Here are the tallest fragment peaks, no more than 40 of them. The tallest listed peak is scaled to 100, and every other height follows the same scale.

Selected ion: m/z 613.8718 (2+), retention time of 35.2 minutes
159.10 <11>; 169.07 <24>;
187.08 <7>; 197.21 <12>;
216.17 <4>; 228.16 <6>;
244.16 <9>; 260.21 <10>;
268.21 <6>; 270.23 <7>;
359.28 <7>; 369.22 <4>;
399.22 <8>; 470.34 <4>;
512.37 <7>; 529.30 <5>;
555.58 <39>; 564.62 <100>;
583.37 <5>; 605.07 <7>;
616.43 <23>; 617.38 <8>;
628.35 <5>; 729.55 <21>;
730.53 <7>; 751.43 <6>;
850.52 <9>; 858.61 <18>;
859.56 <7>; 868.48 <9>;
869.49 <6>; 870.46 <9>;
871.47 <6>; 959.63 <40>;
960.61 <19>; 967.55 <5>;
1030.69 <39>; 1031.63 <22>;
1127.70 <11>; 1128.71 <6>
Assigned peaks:
mz,ion
169.07,a2
197.21,b2
260.21,y2
268.21,b3
359.28,y3
369.22,b4
470.34,a5
555.58,y11-18(2+)
564.62,y11(2+)
583.37,a6
605.07,precursor-18(2+)
616.43,y6
617.38,y6 M+1
729.55,y7
730.53,y7 M+1
850.52,b9-18
858.61,y8
859.56,y8 M+1
868.48,b9
869.49,b9 M+1
959.63,y9
960.61,y9 M+1
967.55,b10
1030.69,y10
1031.63,y10 M+1
1127.70,y11
1128.71,y11 M+1
Sequence: VPATELGSIVIK (99%)
Calculated mass: 1225.7282 Da
Mass error: +0.7 ppm
Share of listed intensity explained: 84%
Observed mass: 1225.729 Da
Stretches of unproven order: G7-I9, I11-K12

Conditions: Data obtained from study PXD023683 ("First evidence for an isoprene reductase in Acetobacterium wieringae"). Digestion protease: trypsin. Note that the data were acquired on Orbitrap Fusion Lumos with HCD fragmentation. Fragment masses are of low resolution, good to about 0.5 m/z.